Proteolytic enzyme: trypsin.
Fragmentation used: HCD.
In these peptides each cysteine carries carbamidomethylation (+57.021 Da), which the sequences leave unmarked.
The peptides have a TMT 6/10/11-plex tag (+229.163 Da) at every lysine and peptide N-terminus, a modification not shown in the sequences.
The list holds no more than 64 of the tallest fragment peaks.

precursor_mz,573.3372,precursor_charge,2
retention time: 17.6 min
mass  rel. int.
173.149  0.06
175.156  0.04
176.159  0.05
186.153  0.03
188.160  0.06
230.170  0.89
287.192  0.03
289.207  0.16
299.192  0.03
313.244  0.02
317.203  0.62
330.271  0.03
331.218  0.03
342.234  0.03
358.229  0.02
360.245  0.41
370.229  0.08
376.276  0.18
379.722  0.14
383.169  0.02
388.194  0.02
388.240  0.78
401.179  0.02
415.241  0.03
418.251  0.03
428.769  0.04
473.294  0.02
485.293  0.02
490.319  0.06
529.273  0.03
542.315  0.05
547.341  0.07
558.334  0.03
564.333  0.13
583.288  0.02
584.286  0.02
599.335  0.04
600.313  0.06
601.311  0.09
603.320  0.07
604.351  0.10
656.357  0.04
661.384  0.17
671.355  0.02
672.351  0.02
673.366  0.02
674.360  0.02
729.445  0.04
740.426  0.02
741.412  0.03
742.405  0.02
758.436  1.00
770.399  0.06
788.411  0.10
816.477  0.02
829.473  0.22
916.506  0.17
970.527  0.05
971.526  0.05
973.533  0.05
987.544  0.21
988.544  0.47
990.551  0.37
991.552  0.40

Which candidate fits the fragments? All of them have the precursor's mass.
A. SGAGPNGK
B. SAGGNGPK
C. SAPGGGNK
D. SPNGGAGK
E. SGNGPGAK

Answer: C
Ion matches (b and y): 7 for A, 8 for B, 15 for C, 5 for D and 5 for E.

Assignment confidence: 99%
Peak identities: 376.276 = y1, 490.319 = y2, 547.341 = y3, 661.384 = y5, 758.436 = y6, 379.722 = y6(2+), 829.473 = y7, 415.241 = y7(2+), 317.203 = b1, 388.240 = b2, 485.293 = b3, 542.315 = b4, 599.335 = b5, 656.357 = b6, 770.399 = b7, 473.294 = y2-NH3, 741.412 = y6-NH3, 370.229 = b2-H2O, 289.207 = a1, 360.245 = a2, 742.405 = a7, 564.333 = precursor-H2O(2+), 383.169 = internal-PGGGN, 230.170 = whole tag